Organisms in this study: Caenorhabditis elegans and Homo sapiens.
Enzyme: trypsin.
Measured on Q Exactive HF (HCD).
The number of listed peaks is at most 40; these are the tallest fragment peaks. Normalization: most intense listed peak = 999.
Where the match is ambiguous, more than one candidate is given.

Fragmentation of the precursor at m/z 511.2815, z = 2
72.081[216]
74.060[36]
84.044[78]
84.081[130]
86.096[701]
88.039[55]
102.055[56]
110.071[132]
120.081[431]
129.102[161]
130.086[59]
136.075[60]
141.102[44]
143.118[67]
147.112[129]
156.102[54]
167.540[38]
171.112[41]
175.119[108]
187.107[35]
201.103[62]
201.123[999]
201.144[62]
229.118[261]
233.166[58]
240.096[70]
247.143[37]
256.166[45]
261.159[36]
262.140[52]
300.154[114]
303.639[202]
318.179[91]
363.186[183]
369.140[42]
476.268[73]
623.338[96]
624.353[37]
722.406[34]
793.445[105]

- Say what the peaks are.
    147.112 y1
  262.140 y2
  363.186 y3
  476.268 y4
  623.338 y5
  722.406 y6
  793.445 y7
  229.118 b2
  300.154 b3
  129.102 y1-H2O
  130.086 y1-NH3
  88.039 a1
  201.123 a2
  143.118 internal AV-CO
  171.112 internal AV
  233.166 internal FI-CO
  247.143 internal VF
  261.159 internal FI
  318.179 internal AVF
  72.081 V immonium
  74.060 T immonium
  84.081 K-NH3 immonium
  86.096 L/I immonium
  120.081 F immonium

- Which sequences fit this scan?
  {"DIAVFITDK": 0.99}

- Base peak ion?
  Identity of m/z 201.123: a2 - the first 2 residues (DI), charge 1+, minus CO.

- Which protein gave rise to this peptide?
  Nucleolar protein 9 (NOP9, Q86U38, Homo sapiens), residues 267 to 275.